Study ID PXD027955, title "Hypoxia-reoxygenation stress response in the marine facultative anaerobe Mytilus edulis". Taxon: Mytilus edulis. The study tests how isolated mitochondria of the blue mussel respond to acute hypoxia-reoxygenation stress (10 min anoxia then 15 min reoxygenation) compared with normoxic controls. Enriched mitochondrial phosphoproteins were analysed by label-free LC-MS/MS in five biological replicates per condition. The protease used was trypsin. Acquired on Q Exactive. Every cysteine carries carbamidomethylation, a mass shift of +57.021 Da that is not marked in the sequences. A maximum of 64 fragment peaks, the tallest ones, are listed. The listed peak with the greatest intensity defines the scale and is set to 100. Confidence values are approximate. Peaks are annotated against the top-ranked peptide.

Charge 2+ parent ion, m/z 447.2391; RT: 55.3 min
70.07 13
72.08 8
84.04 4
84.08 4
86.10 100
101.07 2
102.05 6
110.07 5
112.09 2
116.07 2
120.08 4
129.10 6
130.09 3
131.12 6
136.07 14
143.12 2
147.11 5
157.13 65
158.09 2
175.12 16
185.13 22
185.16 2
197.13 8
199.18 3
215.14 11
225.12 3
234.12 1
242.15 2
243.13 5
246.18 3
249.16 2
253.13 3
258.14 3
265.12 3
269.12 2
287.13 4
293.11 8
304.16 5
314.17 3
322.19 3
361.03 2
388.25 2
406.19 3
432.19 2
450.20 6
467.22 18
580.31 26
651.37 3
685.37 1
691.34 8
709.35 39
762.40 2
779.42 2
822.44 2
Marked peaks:
175.12  y1 +R
304.16  y2 +E
467.22  y3 +Y
580.31  y4 +I
709.35  y5 +E
822.44  y6 +L
185.13  b2 +AL
314.17  b3 +E
158.09  y1-NH3
287.13  y2-NH3
450.20  y3-NH3
691.34  y5-H2O
157.13  a2
215.14  int(LE-CO)
225.12  int(LE-H2O)
243.13  int(LE)
265.12  int(YE-CO)
293.11  int(YE)
406.19  int(EIY)
84.04  imm. E-H2O
86.10  imm. L/I
102.05  imm. E
112.09  imm. R-NH3
136.07  imm. Y
Plausible peptides:
- ALEIYER (99%)
Modified residues: none
Elemental formula: C40H64N10O13
Monoisotopic mass: 892.4654 Da
Mass error: -2.0 ppm
Matched intensity: 78%
Bond coverage: 6 of 6
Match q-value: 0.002
Observed mass: 892.464 Da
Order not fixed by the main ion series: none